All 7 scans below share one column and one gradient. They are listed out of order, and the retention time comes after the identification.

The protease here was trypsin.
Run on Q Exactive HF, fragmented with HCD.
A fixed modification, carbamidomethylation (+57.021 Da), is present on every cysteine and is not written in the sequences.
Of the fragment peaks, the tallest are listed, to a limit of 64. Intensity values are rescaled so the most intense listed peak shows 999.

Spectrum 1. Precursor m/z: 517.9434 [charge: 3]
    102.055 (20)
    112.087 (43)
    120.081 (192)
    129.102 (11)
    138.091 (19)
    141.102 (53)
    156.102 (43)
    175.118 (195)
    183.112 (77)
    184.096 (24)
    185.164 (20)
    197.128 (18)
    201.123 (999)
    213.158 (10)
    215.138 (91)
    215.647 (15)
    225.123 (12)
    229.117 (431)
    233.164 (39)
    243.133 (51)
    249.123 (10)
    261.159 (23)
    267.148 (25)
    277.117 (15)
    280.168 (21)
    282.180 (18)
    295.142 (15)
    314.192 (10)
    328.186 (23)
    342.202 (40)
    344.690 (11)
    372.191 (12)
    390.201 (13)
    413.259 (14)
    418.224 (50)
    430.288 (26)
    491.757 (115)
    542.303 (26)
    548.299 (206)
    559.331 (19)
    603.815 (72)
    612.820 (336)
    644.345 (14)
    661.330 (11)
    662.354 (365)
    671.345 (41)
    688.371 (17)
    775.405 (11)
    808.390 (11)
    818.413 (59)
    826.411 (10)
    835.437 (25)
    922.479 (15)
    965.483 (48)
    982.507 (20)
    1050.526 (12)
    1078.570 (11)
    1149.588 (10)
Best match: DLVELFFEEVRR [0.99]
Peak assignments:
- Imm-E, 102.055
- Imm-R-NH3, 112.087
- Imm-F, 120.081
- y1+, 175.118
- int. LV-CO, 185.164
- a2+, 201.123
- int. LV, 213.158
- int. EL-CO, 215.138
- y3++, 215.647
- int. EL-H2O, 225.123
- b2+, 229.117
- int. LF-CO, 233.164
- int. EL, 243.133
- int. FE-CO, 249.123
- int. LF, 261.159
- int. FF-CO, 267.148
- int. FE, 277.117
- y4++, 280.168
- int. FF, 295.142
- y2-NH3+, 314.192
- b3+, 328.186
- int. LVE, 342.202
- y5++, 344.690
- int. ELF-H2O, 372.191
- int. ELF, 390.201
- y3-NH3+, 413.259
- y6++, 418.224
- y3+, 430.288
- y7++, 491.757
- y4-NH3+, 542.303
- y8++, 548.299
- y4+, 559.331
- y9-H2O++, 603.815
- y9++, 612.820
- y10++, 662.354
- y5-NH3+, 671.345
- y5+, 688.371
- y6-NH3+, 818.413
- y6+, 835.437
- y7-NH3+, 965.483
- y7+, 982.507
- y8-NH3+, 1078.570
Retention time: 27.6 min

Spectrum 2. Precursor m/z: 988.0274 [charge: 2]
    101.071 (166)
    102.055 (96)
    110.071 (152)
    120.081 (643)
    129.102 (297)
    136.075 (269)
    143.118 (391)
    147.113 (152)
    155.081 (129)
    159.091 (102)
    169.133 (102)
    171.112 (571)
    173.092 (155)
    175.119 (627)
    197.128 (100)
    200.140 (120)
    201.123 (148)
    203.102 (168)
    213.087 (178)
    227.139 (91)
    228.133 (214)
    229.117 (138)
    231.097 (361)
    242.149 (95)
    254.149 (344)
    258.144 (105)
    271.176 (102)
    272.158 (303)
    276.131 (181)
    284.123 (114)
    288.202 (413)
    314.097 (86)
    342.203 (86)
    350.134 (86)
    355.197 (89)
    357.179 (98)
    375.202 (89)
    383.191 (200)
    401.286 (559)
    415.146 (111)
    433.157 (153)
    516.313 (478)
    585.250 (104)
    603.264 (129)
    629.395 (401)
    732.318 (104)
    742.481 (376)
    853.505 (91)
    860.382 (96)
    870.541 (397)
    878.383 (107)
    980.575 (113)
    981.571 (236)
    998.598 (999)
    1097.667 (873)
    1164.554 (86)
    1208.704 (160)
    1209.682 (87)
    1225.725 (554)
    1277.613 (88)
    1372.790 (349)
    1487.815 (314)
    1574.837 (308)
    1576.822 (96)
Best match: VATESDFQVQQLLDILR [0.99]
Peak assignments:
- Imm-Q, 101.071
- Imm-E, 102.055
- Imm-F, 120.081
- a2+, 143.118
- int. AT-H2O, 155.081
- b2+, 171.112
- int. AT, 173.092
- y1+, 175.119
- int. QV-CO, 200.140
- int. LD-CO, 201.123
- int. TE-CO, 203.102
- int. TE-H2O, 213.087
- int. QV, 228.133
- int. LD, 229.117
- int. TE, 231.097
- int. QL, 242.149
- b3-H2O+, 254.149
- y2-NH3+, 271.176
- b3+, 272.158
- y2+, 288.202
- int. LLD, 342.203
- int. SDF, 350.134
- int. FQV, 375.202
- b4-H2O+, 383.191
- y3+, 401.286
- int. TESD, 433.157
- y4+, 516.313
- b6-H2O+, 585.250
- b6+, 603.264
- y5+, 629.395
- b7-H2O+, 732.318
- y6+, 742.481
- y7-NH3+, 853.505
- b8-H2O+, 860.382
- y7+, 870.541
- b8+, 878.383
- y8-NH3+, 981.571
- y8+, 998.598
- y9+, 1097.667
- y10-NH3+, 1208.704
- y10+, 1225.725
- y11+, 1372.790
- y12+, 1487.815
- y13+, 1574.837
Retention time: 27.6 min

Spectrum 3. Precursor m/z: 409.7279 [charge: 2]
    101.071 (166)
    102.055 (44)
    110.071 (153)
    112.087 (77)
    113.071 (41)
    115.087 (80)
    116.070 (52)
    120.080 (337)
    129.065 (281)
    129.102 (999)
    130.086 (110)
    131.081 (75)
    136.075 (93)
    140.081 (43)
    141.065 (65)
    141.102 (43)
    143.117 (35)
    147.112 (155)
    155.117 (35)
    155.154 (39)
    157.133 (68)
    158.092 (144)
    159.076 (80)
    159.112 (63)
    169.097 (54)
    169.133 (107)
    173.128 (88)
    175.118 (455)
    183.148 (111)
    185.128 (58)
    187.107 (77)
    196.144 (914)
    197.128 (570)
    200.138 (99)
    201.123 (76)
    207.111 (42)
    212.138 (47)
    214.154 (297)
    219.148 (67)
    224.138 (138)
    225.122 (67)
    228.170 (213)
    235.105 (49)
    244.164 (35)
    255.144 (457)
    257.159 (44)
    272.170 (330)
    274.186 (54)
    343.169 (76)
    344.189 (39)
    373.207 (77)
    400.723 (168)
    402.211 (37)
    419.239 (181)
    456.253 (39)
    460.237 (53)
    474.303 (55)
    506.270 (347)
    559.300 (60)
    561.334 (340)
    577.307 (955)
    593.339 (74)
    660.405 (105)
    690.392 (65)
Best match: QIASFPR [0.99]
Peak assignments:
- a1+, 101.071
- Imm-R-NH3, 112.087
- Imm-F, 120.080
- int. AS-CO, 131.081
- int. AS-H2O, 141.065
- int. IA-CO, 157.133
- y1-NH3+, 158.092
- int. AS, 159.076
- y1+, 175.118
- int. IA, 185.128
- int. SF-CO, 207.111
- a2+, 214.154
- b2-H2O+, 224.138
- b2-NH3+, 225.122
- int. SF, 235.105
- y2-NH3+, 255.144
- y2+, 272.170
- precursor-H2O++, 400.723
- y3-NH3+, 402.211
- y3+, 419.239
- y4+, 506.270
- y5-H2O+, 559.300
- y5+, 577.307
- y6+, 690.392
Retention time: 14.0 min

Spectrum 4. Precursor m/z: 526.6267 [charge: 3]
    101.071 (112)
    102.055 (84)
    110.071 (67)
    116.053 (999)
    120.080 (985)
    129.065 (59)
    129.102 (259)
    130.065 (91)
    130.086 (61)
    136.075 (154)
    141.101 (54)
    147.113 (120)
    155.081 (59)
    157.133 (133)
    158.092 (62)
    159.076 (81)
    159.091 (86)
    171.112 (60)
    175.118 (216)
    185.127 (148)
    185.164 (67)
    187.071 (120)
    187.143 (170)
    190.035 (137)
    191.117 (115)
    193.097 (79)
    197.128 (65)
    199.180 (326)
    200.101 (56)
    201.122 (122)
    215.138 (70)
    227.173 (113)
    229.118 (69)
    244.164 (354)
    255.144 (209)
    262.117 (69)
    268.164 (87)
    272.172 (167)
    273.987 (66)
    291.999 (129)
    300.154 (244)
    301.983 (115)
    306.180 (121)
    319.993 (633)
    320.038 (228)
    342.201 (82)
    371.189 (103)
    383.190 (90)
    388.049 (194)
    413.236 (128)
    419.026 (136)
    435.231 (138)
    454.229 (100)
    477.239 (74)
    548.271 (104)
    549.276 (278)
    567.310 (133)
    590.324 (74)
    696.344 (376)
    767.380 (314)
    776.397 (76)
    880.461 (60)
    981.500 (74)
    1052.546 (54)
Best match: IIDALATLAFNYPR [0.99]
Peak assignments:
- Imm-F, 120.080
- Imm-Y, 136.075
- y1-NH3+, 158.092
- y1+, 175.118
- a2+, 199.180
- b2+, 227.173
- y2-NH3+, 255.144
- y2+, 272.172
- int. IDA, 300.154
- b3+, 342.201
- int. DALA, 371.189
- b4+, 413.236
- y3+, 435.231
- y4+, 549.276
- y5+, 696.344
- y6+, 767.380
- y7+, 880.461
- y8+, 981.500
- y9+, 1052.546
Retention time: 25.1 min

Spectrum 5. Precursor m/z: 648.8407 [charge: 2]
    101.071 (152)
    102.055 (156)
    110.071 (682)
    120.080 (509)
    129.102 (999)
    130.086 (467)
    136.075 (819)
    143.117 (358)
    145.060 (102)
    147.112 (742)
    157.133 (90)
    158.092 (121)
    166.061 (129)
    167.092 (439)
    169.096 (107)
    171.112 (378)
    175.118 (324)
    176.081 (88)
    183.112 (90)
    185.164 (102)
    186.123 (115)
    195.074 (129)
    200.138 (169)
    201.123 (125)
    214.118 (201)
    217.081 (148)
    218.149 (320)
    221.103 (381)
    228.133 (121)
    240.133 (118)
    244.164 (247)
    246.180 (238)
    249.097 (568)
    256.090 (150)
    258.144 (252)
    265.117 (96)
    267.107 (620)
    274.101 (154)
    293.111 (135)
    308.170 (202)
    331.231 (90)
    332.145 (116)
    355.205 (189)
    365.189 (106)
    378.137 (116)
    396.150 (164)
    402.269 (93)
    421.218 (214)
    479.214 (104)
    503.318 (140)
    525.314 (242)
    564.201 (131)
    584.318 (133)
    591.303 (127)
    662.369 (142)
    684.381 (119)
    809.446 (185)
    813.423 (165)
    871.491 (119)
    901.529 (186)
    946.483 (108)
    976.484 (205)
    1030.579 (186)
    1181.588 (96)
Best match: EHEGEIVTGVVK [0.99]
Peak assignments:
- a1+, 102.055
- Imm-H, 110.071
- y1-H2O+, 129.102
- y1-NH3+, 130.086
- y1+, 147.112
- int. VTG-H2O, 240.133
- y2+, 246.180
- b2-H2O+, 249.097
- int. VTG, 258.144
- b2+, 267.107
- b3-H2O+, 378.137
- b3+, 396.150
- y4+, 402.269
- y5+, 503.318
- b5-H2O+, 564.201
- y11++, 584.318
- y9+, 901.529
- y10+, 1030.579
Retention time: 12.9 min

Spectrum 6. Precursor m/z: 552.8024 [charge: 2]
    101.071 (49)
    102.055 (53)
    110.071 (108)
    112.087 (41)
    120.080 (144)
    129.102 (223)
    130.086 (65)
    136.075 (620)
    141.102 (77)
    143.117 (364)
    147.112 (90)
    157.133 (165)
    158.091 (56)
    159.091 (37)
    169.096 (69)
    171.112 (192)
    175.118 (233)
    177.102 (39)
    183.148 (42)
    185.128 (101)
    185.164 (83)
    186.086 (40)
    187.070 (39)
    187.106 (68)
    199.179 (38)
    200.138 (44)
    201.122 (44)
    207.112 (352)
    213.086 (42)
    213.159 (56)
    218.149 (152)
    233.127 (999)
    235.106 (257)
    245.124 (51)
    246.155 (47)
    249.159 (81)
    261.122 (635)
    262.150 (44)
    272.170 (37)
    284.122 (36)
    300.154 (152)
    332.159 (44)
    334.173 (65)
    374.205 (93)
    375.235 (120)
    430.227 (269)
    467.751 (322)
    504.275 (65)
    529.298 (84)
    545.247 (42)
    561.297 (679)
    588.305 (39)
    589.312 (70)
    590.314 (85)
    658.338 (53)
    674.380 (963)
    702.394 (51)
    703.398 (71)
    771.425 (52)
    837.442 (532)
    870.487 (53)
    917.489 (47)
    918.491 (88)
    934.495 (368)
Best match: VAPYLGELSR [0.99]
Peak assignments:
- Imm-E, 102.055
- Imm-R-NH3, 112.087
- Imm-Y, 136.075
- int. AP-CO, 141.102
- a2+, 143.117
- y1-NH3+, 158.091
- int. AP, 169.096
- b2+, 171.112
- y1+, 175.118
- int. GE, 187.070
- int. LS, 201.122
- int. PY-CO, 233.127
- y2-NH3+, 245.124
- int. PY, 261.122
- y2+, 262.150
- int. LGE, 300.154
- int. APY, 332.159
- int. YLG, 334.173
- int. PYL, 374.205
- y3+, 375.235
- y8++, 467.751
- y4+, 504.275
- y5+, 561.297
- y6+, 674.380
- y7+, 837.442
- y8+, 934.495
Retention time: 16.9 min

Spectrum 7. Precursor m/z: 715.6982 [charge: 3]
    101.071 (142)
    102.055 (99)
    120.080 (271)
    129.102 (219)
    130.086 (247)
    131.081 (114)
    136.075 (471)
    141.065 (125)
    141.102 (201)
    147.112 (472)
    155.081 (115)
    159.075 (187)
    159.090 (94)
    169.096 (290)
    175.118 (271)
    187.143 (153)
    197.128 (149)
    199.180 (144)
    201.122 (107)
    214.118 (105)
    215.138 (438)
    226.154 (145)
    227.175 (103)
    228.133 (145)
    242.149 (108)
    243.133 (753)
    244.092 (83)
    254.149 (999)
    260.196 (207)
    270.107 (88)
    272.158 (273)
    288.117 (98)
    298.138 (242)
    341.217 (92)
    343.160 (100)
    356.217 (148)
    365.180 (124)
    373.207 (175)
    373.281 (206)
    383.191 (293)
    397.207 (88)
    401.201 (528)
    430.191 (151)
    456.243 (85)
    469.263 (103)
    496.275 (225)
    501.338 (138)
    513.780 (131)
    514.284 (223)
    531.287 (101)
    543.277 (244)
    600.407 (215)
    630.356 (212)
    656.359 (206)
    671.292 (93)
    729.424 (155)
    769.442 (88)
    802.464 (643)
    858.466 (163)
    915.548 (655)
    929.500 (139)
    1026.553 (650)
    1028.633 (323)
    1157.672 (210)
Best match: QANELDYATLPAEVVEQVR [0.99]
Peak assignments:
- a1+, 101.071
- Imm-E, 102.055
- Imm-Y, 136.075
- y1+, 175.118
- int. PAE, 298.138
- int. PAEV, 397.207
- y8-H2O++, 456.243
- int. PAEVV, 496.275
- y9++, 513.780
- y4+, 531.287
- y5+, 630.356
- y12++, 656.359
- b6+, 671.292
- y6+, 729.424
- y7+, 858.466
- y8+, 929.500
- y9+, 1026.553
Probable second peptide in the scan: GTIEILSDVQLIK (2+), giving y1+ 147.112, b2+ 159.075, y2+ 260.196, b3+ 272.158, y3+ 373.281, b4+ 401.201, y4+ 501.338, b5+ 514.284, y5+ 600.407, y7+ 802.464, y8+ 915.548, y9+ 1028.633, y10+ 1157.672
Retention time: 23.2 min